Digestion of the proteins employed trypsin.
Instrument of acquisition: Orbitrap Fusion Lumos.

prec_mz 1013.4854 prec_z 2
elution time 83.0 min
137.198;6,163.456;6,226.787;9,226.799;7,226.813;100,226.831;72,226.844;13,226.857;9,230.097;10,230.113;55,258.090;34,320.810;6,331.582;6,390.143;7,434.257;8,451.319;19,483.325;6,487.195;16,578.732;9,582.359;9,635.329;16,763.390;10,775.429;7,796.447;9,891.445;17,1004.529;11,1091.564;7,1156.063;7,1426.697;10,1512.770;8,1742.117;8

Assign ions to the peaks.
  230.11 y2
  390.14 y3
  487.20 y4
  635.33 b4
  763.39 b6
  891.45 b7
  1004.53 b8
  1091.56 b9
  1426.70 b12

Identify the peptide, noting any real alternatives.
[TMTpro]-GGTDGAQLSFMGLPC[Carbamidomethyl]PN, probability 0.99